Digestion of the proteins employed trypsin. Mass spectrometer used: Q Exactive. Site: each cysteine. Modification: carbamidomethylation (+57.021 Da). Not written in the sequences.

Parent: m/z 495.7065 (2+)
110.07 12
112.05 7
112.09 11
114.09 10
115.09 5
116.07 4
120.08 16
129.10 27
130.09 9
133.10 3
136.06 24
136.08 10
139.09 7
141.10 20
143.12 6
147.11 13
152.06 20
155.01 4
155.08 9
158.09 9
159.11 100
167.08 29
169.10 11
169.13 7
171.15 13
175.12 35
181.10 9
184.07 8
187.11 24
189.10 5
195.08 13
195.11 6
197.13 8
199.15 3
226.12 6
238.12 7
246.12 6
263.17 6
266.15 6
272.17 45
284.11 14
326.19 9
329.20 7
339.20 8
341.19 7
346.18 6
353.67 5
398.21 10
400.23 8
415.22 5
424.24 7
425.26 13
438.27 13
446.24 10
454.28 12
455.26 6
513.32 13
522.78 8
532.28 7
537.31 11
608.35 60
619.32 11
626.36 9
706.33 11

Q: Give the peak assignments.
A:
- 175.12: y1 +R
- 272.17: y2 +P
- 187.11: b2 +SV
- 158.09: y1-17
- 341.19: y3-98
- 454.28: y4-98
- 706.33: y6-98
- 353.67: y6-98^2+
- 169.10: b2-18
- 159.11: a2
- 112.09: imm(R-17)

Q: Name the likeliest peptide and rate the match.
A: SVAT[+79.9663]LS[+79.9663]PR, probable; S[+79.9663]VATLS[+79.9663]PR, unlikely
The fragments leave the site open.